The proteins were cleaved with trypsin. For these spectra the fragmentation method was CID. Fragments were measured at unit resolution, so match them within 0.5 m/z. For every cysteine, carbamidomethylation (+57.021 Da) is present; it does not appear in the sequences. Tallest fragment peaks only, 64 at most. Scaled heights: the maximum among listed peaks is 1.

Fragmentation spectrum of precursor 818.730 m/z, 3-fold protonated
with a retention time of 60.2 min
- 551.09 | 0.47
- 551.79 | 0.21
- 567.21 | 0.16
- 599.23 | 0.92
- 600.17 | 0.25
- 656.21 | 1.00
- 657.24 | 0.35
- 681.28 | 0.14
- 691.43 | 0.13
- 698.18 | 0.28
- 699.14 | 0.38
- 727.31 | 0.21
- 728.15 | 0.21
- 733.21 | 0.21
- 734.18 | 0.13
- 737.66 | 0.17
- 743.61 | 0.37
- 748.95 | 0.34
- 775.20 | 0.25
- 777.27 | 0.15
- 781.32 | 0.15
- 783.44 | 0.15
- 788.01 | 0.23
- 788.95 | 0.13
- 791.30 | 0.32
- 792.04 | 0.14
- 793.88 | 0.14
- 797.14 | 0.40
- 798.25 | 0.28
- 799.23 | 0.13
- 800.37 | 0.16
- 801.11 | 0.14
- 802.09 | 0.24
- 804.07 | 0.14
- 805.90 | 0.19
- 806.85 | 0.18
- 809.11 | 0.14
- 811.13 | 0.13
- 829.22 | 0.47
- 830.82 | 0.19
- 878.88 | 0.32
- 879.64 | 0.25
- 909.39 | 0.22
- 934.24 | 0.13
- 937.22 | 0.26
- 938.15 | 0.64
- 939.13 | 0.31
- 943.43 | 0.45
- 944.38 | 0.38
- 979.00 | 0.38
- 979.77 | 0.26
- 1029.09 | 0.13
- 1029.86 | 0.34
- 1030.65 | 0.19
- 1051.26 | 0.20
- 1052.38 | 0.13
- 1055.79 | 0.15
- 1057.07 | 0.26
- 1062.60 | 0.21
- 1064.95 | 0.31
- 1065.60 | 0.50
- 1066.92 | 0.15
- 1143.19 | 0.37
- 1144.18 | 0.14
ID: [+42.0106]-ALVATAEVCDANPHM[+15.9949]IQTGELR
Confidence in the match: secure, 99%
Chemical formula: C102H168N30O36S2 | Cleavages seen: 9 of 21 | Order taken from the database: A1-V3, D10-A11, P13-R22
Fragment ions: 599.23 [y10++], 656.21 [y11++], 748.95 [y13++], 829.22 [y14++], 878.88 [y15++], 943.43 [y16++], 979.00 [y17++], 1029.86 [y18++], 1064.95 [y19++], 698.18 [b7], 797.14 [b8], 1143.19 [b11], 1144.18 [b11 M+1]